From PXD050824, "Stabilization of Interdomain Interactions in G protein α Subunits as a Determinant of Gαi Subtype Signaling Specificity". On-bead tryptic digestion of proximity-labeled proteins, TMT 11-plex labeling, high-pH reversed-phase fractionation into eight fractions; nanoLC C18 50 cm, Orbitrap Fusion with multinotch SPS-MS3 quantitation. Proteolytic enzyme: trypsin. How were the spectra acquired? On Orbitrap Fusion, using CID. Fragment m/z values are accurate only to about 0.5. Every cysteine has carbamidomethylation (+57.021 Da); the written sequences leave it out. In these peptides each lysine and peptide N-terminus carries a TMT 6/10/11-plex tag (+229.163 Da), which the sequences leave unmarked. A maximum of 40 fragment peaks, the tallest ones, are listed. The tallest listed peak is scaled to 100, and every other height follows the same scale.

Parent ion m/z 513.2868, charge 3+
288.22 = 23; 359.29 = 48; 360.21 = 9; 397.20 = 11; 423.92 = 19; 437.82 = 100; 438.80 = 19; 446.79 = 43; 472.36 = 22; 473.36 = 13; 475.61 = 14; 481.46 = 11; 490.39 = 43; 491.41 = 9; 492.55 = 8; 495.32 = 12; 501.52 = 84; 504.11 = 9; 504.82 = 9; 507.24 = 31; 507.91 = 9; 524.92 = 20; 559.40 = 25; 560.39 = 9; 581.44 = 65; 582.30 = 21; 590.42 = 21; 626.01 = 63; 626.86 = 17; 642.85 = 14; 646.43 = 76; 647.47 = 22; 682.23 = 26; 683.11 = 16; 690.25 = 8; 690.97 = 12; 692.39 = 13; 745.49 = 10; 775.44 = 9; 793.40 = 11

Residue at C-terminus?
R = arginine.

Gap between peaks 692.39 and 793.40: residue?
Observed difference: 101.01. Matching residue: threonine (T). Residue mass: 101.05.

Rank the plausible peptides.
TETMTVSSLAIR
Match confidence: 0.99

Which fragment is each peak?
437.82: b(6)-H2O²⁺, 646.43: y(6), 581.44: b(9)-H2O²⁺, 626.01: b(10)²⁺, 359.29: y(3), 490.39: b(7)²⁺, 446.79: b(6)²⁺, 507.24: precursor-H2O³⁺, 559.40: y(5), 288.22: y(2), 472.36: y(4), 647.47: y(6) M+1, 590.42: b(9)²⁺, 524.92: b(8)-H2O²⁺, 423.92: y(8)²⁺, 692.39: b(4), 793.40: b(5), 481.46: b(7)-H2O²⁺, 745.49: y(7), 360.21: y(3) M+1, 775.44: b(5)-H2O, 560.39: y(5) M+1